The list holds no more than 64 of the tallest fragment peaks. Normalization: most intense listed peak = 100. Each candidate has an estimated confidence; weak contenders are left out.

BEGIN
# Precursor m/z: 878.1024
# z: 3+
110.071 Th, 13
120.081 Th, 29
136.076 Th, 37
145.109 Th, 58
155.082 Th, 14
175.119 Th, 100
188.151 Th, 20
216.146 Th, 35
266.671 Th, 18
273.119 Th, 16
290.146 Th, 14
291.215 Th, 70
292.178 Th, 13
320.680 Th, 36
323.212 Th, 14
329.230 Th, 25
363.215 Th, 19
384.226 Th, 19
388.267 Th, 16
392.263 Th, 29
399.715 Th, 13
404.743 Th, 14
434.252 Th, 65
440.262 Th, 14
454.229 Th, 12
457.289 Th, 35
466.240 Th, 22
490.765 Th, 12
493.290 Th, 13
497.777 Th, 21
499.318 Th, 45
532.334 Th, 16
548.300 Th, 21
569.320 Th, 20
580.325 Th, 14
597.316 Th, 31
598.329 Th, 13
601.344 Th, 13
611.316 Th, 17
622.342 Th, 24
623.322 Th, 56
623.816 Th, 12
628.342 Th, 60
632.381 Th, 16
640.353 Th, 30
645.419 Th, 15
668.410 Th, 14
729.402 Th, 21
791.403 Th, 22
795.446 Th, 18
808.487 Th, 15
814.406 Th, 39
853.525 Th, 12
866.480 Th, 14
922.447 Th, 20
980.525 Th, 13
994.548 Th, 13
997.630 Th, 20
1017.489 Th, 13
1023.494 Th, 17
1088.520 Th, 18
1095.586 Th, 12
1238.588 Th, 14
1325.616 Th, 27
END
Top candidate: [iTRAQ4plex]-ALQSGQC[Carbamidomethyl]AGAALDVFTEEPPRDR
Confidence: 99%
Mods: an iTRAQ 4-plex tag on the N-terminus and carbamidomethylation on C7
Theoretical neutral mass: 2631.2833 Da
Explained intensity: 34%
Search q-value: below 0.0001
Precursor neutral mass: 2631.285 Da
Residues the ladder does not order: S4-G5, C7-G9, A11-E18, P19-R21
Marked peaks:
* 120.081 = F immonium
* 145.109 = intact tag
* 175.119 = y1
* 188.151 = a1
* 216.146 = b1
* 273.119 = y2-NH3
* 290.146 = y2
* 320.680 = y5 2+
* 329.230 = b2
* 440.262 = b3-NH3
* 457.289 = b3
* 466.240 = internal-PPRD
* 601.344 = b5
* 622.342 = y5-H2O
* 640.353 = y5
* 729.402 = b6
* 1017.489 = b9
* 1088.520 = b10

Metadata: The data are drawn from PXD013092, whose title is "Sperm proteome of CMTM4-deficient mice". Sampled organism(s): Mus musculus. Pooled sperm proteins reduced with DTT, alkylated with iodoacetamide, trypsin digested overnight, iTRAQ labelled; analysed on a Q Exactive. The sample: material: sperm; itraq mix: Cmtm4 knockout and wild type. The digesting enzyme was trypsin. Data acquired on Q Exactive.